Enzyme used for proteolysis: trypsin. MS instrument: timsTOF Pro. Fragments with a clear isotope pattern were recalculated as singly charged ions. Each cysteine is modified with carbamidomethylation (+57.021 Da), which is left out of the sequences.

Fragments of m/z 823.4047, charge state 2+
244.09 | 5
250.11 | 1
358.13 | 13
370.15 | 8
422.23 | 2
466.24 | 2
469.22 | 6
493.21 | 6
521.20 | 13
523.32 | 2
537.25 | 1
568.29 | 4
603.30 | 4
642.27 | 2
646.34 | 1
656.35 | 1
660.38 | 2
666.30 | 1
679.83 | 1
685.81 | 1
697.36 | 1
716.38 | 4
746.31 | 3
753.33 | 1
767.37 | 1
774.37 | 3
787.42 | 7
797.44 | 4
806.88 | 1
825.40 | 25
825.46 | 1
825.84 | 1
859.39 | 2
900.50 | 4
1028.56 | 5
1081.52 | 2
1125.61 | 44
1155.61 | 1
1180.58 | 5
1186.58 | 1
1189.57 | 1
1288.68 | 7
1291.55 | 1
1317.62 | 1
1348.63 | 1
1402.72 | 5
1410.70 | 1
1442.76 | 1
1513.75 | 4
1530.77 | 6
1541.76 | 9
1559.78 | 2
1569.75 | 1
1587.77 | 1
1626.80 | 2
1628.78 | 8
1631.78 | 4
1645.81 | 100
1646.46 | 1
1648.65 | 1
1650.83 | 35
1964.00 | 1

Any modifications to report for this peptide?
None to report.

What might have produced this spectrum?
1. DQNYPGAIAIHHPNV (confidence 99%)

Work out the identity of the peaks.
1645.81 -> p+ | 1125.61 -> y11+ | 358.13 -> b3+ | 521.20 -> b4+ | 787.42 -> y7+ | 1288.68 -> y12+ | 493.21 -> a4+ | 1530.77 -> y14+ | 1028.56 -> y10+ | 1180.58 -> b11+ | 1402.72 -> y13+ | 244.09 -> b2+ | 603.30 -> y5+ | 716.38 -> y6+ | 1513.75 -> y14-NH3+ | 900.50 -> y8+ | 746.31 -> b7+ | 859.39 -> b8+ | 466.24 -> y4+ | 523.32 -> internal-PGAIAI | 1317.62 -> b12+